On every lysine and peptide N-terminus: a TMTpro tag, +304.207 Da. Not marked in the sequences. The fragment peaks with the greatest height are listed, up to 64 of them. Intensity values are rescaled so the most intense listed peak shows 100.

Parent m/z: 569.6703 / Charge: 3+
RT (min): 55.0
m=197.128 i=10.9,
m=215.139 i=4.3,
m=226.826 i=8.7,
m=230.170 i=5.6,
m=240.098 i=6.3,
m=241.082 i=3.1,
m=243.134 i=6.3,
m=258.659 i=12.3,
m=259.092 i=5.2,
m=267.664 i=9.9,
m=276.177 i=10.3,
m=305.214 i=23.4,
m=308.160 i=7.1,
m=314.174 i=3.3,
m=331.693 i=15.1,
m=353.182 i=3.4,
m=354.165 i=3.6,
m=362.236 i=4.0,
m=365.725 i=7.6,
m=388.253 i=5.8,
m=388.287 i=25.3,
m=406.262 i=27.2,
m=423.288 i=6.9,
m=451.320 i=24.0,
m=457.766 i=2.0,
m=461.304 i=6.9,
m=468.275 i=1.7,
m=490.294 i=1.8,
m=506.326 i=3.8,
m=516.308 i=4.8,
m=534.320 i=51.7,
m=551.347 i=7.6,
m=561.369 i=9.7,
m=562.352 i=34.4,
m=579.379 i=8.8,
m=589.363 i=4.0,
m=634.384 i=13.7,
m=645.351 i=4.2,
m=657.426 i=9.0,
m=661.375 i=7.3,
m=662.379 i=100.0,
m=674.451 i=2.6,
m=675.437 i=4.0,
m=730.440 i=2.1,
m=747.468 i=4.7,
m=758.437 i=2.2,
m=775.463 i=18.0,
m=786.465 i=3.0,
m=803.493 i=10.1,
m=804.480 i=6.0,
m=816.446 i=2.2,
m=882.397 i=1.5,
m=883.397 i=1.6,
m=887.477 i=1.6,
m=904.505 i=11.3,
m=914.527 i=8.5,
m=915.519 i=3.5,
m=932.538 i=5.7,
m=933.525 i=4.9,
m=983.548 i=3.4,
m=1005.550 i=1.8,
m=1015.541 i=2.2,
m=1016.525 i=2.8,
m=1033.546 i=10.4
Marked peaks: none
Candidates: unassigned

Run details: Proteolysis: trypsin. Acquisition instrument: Orbitrap Fusion Lumos.